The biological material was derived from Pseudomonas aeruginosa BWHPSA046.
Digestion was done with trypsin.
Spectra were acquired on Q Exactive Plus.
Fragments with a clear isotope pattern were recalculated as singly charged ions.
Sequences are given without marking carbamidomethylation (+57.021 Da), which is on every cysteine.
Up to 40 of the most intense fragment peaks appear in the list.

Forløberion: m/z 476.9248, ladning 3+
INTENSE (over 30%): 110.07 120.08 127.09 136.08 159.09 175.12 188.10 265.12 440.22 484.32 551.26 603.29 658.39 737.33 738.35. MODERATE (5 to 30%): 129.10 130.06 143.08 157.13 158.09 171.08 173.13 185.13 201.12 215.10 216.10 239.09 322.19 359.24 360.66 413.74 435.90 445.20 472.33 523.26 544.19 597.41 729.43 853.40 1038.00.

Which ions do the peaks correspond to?
136.08  Y immonium
158.09  y1-NH3
175.12  y1
359.24  y3
413.74  y8++
440.22  b4
472.33  y4
603.29  b5
658.39  y6
729.43  y7

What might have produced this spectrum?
{"RAPDYPAGELLAR": "99%"}

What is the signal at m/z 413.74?
The signal at m/z 413.74 corresponds to y8++, namely the last 8 residues (PAGELLAR), charge 2+.

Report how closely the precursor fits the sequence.
Error in ppm: +0.3 (calculated m/z 476.9246).